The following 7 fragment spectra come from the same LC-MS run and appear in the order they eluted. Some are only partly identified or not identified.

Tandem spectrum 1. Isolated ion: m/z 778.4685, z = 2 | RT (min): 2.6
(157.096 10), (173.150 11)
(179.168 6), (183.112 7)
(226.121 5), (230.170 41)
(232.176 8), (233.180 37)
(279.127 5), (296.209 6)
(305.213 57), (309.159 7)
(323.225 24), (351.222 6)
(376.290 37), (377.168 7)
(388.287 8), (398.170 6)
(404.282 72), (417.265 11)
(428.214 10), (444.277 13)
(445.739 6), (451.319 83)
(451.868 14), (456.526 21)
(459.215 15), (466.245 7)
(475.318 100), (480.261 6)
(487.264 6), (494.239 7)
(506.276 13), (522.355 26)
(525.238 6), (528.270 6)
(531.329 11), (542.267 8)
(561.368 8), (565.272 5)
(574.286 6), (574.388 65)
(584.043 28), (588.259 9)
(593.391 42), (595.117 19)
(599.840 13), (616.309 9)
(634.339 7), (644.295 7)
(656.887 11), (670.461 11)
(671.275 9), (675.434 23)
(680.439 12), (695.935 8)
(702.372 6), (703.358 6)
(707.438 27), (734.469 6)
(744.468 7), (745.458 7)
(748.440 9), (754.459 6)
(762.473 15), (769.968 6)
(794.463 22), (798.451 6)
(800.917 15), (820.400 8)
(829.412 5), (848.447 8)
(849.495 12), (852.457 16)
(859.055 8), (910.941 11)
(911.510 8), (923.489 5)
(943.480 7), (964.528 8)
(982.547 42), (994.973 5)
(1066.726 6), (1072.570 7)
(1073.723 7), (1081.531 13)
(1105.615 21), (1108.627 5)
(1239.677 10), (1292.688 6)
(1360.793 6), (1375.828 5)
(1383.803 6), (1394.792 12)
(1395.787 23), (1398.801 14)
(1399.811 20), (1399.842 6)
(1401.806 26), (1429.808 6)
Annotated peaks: 451.319 (y(1) +K[+304.2071]) | 522.355 (y(2) +A) | 593.391 (y(3) +A) | 707.438 (y(4) +N) | 794.463 (y(5) +S) | 982.547 (y(7) +TS) | 404.282 (b(1) +[+304.2071]-V) | 475.318 (b(2) +A) | 574.388 (b(3) +V) | 675.434 (b(4) +T) | 762.473 (b(5) +S) | 849.495 (b(6) +S) | 1105.615 (b(9) +NAA) | 964.528 (y(7)-18) | 376.290 (a(1)) | 734.469 (a(5)) | 305.213 (whole tag)
Putative peptide: [+304.2071]-VAVTSSNAAK[+304.2071] (0.99)

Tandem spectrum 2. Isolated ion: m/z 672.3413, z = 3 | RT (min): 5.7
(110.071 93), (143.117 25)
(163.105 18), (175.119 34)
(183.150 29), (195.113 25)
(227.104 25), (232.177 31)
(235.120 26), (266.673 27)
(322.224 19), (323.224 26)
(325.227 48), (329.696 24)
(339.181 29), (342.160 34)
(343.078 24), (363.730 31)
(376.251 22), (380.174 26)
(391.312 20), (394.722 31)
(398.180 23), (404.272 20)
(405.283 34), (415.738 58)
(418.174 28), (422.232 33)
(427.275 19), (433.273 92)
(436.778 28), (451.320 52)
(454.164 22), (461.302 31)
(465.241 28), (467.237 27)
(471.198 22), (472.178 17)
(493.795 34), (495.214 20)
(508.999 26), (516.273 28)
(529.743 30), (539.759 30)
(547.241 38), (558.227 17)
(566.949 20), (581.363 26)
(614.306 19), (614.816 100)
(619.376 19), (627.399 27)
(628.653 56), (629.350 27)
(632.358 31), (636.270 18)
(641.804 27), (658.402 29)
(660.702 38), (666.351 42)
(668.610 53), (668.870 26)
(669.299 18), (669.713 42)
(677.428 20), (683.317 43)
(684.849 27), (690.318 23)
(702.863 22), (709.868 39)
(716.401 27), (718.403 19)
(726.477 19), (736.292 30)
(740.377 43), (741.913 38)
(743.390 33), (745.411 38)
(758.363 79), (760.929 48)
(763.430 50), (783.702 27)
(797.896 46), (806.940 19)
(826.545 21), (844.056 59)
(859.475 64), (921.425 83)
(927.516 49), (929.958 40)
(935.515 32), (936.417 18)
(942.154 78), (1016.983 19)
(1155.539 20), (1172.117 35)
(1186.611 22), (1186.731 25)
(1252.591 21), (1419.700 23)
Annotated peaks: 175.119 (y(1) +R) | 758.363 (y(5)) | 921.425 (y(6) +Y) | 529.743 (y(7)^2 +H) | 1155.539 (y(8) +P) | 1252.591 (y(9) +P) | 433.273 (b(1) +[+304.2071]-Q) | 619.376 (b(3) +VS) | 763.430 (b(5) +GS) | 702.863 (b(10)^2) | 690.318 (y(11)-17^2) | 745.411 (b(5)-18) | 405.283 (a(1)) | 398.180 (internal PHY) | 110.071 (H immonium)
Putative peptide: [+304.2071]-QVSGSPPHYFYWSR (0.99)

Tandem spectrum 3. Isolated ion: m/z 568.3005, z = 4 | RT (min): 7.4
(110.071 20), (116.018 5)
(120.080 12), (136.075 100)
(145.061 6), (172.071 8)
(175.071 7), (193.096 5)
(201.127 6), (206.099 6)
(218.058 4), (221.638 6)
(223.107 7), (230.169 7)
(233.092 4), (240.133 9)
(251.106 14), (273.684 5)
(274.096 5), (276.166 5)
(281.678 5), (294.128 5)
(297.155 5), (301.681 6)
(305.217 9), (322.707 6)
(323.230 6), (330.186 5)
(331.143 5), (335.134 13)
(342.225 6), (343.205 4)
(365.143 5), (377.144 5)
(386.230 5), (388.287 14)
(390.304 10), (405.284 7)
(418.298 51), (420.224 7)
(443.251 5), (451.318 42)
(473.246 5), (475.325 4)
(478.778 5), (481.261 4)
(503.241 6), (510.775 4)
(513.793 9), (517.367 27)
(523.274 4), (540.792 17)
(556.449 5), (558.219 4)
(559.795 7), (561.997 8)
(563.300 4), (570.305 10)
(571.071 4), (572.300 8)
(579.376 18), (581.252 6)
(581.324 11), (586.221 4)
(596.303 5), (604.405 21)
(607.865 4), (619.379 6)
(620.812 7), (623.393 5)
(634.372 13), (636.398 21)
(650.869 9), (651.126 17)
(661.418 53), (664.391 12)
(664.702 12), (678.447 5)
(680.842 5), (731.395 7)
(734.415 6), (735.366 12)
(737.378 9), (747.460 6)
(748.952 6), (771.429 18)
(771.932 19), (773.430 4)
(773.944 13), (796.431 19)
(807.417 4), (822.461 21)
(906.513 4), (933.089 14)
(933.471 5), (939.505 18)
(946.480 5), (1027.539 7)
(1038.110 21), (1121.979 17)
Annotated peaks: 451.318 (y(1) +K[+304.2071]) | 579.376 (y(2) +Q) | 636.398 (y(3) +G) | 796.431 (y(4) +C[+57.0215]) | 540.792 (y(7)^2 +GNI) | 418.298 (b(1) +[+304.2071]-L) | 517.367 (b(2) +V) | 604.405 (b(3) +S) | 661.418 (b(4) +G) | 939.505 (b(6) +YD) | 281.678 (y(2)-17^2) | 619.379 (y(3)-17) | 390.304 (a(1)) | 331.143 (internal IC[+57.0215]G) | 335.134 (internal YGN) | 136.075 (Y immonium)
Putative peptide: [+304.2071]-LVSGYDSYGNIC[+57.0215]GQK[+304.2071] as its M+1 isotope (0.99)

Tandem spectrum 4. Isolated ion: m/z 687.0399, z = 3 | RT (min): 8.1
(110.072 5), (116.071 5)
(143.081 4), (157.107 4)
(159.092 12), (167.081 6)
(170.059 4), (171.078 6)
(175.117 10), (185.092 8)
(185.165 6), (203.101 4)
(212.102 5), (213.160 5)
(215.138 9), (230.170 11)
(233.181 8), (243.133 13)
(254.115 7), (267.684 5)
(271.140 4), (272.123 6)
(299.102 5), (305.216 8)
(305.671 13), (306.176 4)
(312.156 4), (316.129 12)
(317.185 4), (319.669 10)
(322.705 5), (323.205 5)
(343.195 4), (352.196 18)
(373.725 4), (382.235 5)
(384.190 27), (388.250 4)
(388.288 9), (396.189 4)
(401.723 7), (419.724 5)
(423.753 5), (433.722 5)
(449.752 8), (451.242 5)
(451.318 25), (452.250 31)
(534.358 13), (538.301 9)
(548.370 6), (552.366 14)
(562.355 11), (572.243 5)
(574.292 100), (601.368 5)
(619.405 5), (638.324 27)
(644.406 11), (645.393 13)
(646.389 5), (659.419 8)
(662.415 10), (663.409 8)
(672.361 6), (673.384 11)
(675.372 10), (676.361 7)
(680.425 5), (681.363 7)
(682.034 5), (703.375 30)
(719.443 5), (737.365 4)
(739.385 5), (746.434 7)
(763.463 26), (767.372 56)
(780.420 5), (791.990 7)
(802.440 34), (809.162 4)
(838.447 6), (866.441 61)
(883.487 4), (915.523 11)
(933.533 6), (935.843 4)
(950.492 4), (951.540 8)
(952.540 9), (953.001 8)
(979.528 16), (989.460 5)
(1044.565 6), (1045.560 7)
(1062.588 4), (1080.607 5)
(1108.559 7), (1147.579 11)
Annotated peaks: none
Putative peptide: no reliable match

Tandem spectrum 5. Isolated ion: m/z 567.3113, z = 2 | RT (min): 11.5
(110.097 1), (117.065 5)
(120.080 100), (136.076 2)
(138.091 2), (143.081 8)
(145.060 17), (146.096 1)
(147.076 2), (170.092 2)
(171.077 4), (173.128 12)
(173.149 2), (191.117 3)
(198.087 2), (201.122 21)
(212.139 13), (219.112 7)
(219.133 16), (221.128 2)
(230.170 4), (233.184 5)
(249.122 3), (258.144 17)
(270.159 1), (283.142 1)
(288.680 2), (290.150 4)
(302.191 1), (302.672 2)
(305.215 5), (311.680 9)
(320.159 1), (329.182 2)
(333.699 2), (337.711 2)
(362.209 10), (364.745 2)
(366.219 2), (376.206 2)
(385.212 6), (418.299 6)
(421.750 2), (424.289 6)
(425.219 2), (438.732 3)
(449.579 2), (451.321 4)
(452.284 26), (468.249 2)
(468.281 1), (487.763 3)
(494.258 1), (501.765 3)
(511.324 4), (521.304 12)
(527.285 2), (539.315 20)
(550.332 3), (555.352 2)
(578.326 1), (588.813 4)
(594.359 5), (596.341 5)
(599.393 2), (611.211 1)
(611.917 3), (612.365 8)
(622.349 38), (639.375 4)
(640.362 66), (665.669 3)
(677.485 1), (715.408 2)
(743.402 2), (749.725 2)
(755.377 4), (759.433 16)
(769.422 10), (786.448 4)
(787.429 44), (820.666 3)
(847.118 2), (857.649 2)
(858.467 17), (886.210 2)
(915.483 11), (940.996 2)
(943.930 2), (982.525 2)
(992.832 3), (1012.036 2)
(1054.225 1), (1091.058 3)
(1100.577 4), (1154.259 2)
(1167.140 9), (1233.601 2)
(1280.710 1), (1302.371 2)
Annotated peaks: 219.133 (y(2) +SI) | 494.258 (y(5) +FAG) | 452.284 (b(1) +[+304.2071]-F) | 539.315 (b(2) +S) | 640.362 (b(3) +T) | 787.429 (b(4) +F) | 858.467 (b(5) +A) | 915.483 (b(6) +G) | 201.122 (y(2)-18) | 258.144 (y(3)-18) | 329.182 (y(4)-18) | 521.304 (b(2)-18) | 622.349 (b(3)-18) | 769.422 (b(4)-18) | 424.289 (a(1)) | 511.324 (a(2)) | 612.365 (a(3)) | 759.433 (a(4)) | 117.065 (internal GS-28) | 145.060 (internal GS) | 191.117 (internal FA-28) | 219.112 (internal FA) | 221.128 (internal TF-28) | 249.122 (internal TF) | 320.159 (internal TFA) | 120.080 (F immonium) | 305.215 (whole tag)
Putative peptide: [+304.2071]-FSTFAGSI (0.98)

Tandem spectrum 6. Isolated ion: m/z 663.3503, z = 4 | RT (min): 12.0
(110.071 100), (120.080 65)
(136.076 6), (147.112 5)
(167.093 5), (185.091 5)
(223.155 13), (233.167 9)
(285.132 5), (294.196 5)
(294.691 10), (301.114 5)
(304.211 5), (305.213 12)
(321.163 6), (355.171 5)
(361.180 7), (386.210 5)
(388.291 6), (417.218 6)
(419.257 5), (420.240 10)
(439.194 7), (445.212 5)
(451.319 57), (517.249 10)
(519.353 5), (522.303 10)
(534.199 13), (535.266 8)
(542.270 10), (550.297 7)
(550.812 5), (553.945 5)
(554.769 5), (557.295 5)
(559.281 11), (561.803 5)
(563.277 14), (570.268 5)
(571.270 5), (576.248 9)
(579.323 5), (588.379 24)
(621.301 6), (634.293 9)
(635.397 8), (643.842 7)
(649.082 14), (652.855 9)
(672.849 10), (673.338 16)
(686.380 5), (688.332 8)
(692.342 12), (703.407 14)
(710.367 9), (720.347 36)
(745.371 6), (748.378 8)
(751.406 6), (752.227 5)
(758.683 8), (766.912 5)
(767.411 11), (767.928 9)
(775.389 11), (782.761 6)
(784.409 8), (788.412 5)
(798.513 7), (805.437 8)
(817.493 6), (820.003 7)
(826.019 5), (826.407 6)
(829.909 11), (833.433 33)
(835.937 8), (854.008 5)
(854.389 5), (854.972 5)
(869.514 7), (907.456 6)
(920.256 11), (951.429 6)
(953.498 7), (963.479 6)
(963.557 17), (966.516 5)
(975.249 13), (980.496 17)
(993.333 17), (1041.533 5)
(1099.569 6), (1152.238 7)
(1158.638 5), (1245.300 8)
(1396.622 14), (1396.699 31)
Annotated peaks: 451.319 (y(1) +K[+304.2071]) | 588.379 (y(2) +H) | 294.691 (y(2)^2) | 703.407 (y(3) +D) | 963.557 (y(5) +FL) | 550.812 (y(6)^2 +H) | 579.323 (y(7)^2 +G) | 652.855 (y(8)^2 +F) | 710.367 (y(9)^2 +D) | 766.912 (y(10)^2 +I) | 557.295 (y(11)^3 +H) | 420.240 (b(1) +[+304.2071]-D) | 535.266 (b(2) +D) | 720.347 (b(4) +GQ) | 833.433 (b(5) +L) | 980.496 (b(6) +F) | 559.281 (b(7)^2 +H) | 673.338 (b(9)^2 +ID) | 775.389 (b(11)^2 +FG) | 686.380 (y(3)-17) | 643.842 (y(8)-18^2) | 517.249 (b(2)-18) | 963.479 (b(6)-17) | 805.437 (a(5)) | 285.132 (internal FH) | 301.114 (internal DGQ) | 110.071 (H immonium) | 120.080 (F immonium) | 305.213 (whole tag) | 767.411 (y(10)^2 13C)
Putative peptide: [+304.2071]-DDGQLFHIDFGHFLDHK[+304.2071] as its M+1 isotope (0.99)

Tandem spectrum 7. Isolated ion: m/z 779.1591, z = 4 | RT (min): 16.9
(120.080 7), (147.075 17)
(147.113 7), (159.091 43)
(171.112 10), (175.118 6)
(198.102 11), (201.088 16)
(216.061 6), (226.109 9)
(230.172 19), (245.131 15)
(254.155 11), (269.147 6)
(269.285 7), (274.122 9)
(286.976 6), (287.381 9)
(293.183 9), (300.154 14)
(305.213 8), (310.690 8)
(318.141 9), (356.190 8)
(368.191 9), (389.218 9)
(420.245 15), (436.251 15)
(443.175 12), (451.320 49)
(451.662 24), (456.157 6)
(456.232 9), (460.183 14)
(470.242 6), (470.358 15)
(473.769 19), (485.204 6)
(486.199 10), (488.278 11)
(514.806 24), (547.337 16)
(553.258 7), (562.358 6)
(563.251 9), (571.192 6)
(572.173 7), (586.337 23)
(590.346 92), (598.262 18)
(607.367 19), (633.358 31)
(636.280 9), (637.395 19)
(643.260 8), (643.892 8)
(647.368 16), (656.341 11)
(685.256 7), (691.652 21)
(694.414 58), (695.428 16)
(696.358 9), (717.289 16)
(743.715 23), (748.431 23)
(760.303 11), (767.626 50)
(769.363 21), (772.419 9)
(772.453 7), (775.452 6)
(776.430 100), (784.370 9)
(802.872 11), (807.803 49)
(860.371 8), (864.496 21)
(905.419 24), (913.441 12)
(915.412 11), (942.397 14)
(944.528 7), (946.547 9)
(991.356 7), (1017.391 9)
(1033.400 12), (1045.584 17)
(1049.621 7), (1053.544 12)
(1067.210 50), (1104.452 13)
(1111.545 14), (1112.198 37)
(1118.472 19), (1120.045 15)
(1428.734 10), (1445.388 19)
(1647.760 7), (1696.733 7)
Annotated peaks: 451.320 (y(1) +K[+304.2071]) | 637.395 (y(2) +W) | 694.414 (y(3) +G) | 1049.621 (y(6) +ELL) | 420.245 (b(1) +[+304.2071]-D) | 590.346 (b(3) +VA) | 776.430 (b(4) +W) | 946.547 (b(6) +LG) | 310.690 (y(2)-17^2) | 643.892 (y(9)-18^2) | 562.358 (a(3)) | 748.431 (a(4)) | 300.154 (internal LGE) | 460.183 (internal LGEC[+57.0215]) | 159.091 (W immonium) | 305.213 (whole tag)
Putative peptide: [+304.2071]-DVAWLGEC[+57.0215]DQGC[+57.0215]LALAELLGWK[+304.2071] as its M+1 isotope (0.90)

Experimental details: Sample species: Homo sapiens. Experimental condition: run type: fraction series; material: spinal cord tissue; extract: high-pH reversed-phase peptide fraction; fraction: 05. For digestion, trypsin was used. Spectra were recorded on Orbitrap Astral using HCD fragmentation.